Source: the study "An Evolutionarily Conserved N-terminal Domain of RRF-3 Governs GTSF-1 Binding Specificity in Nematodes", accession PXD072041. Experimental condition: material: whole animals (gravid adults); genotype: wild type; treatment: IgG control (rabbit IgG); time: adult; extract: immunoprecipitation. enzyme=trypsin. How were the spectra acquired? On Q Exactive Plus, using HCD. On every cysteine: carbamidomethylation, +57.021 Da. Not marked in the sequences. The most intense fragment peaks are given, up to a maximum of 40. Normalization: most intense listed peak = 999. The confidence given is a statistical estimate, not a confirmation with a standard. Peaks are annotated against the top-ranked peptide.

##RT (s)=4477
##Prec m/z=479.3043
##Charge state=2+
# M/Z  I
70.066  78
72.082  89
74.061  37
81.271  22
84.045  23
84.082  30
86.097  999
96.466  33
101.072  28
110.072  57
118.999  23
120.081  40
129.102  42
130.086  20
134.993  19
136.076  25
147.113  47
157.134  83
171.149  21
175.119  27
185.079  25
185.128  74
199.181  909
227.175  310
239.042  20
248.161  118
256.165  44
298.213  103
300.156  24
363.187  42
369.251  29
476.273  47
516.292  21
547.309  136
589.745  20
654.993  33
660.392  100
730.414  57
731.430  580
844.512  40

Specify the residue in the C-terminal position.
Lysine, symbol K.

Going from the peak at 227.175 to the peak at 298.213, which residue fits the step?
They sit 71.038 apart, and that matches alanine (A) (residue mass 71.037).

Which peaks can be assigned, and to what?
147.113	y1
248.161	y2
363.187	y3
476.273	y4
547.309	y5
660.392	y6
731.430	y7
844.512	y8
227.175	b2
298.213	b3
129.102	y1-H2O
130.086	y1-NH3
199.181	a2
157.134	int IA-CO
185.128	int IA
256.165	int AIA
300.156	int ALD
369.251	int IAIA
74.061	imm(T)
84.082	imm(K-NH3)
86.097	imm(L/I)

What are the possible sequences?
LIAIALDTK (prob. 99%)

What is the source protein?
Pyruvate kinase (WBGene00108891, A0A2A6BV53, Pristionchus pacificus), residues 996 to 1004.

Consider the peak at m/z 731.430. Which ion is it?
m/z: 731.430 | Ion: y7 | Description: the last 7 residues (AIALDTK), charge 1+